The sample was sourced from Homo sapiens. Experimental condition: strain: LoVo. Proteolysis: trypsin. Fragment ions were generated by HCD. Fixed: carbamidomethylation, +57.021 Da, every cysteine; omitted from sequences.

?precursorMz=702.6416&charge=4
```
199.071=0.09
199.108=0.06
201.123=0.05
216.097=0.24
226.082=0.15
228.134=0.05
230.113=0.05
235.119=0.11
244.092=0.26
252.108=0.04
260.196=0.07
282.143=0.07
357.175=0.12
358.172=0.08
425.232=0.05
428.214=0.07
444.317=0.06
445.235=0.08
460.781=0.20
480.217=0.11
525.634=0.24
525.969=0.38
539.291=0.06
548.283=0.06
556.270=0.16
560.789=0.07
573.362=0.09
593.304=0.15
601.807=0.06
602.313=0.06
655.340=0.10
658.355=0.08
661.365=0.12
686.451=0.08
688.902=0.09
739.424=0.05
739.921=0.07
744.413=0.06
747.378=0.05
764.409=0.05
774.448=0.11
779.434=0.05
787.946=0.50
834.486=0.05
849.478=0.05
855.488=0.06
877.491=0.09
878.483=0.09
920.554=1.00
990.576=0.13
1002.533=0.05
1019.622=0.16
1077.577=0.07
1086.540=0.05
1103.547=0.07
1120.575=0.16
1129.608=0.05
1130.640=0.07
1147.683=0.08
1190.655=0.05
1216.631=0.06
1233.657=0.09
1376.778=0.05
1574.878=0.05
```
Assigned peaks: 260.196: y2 +LK, 444.317: y4 +AL, 573.362: y5 +E, 686.451: y6 +I, 920.554: y8 +PH, 460.781: y8(2+), 1019.622: y9 +V, 1147.683: y10 +Q, 1376.778: y12 +TQ, 688.902: y12(2+), 739.424: y13(2+) +T, 1574.878: y14 +P, 787.946: y14(2+), 525.634: y14(3+), 1120.575: b9, 560.789: b9(2+), 1233.657: b10 +I, 779.434: y14-17(2+), 1103.547: b9-17, 1216.631: b10-17, 199.108: internal-PT, 228.134: internal-NI, 230.113: internal-TQ, 235.119: internal-PH, 252.108: internal-HN, 358.172: internal-TQQ, 428.214: internal-PTTQ, 480.217: internal-HNID, 548.283: internal-PHIEA, 556.270: internal-PTTQQ, 655.340: internal-PTTQQV, 661.365: internal-PHIEAL, 525.969: y14(3+) isotope, 739.921: y13(2+) isotope
Proposed sequence: [Carbamyl]-NELKIHNIDIPTTQQVPHIEALLK [more likely than not, 65%]; or NELK[Carbamyl]IHNIDIPTTQQVPHIEALLK [less likely, 20%]
Protein: Structural maintenance of chromosomes flexible hinge domain-containing protein 1 (SMCHD1, A6NHR9)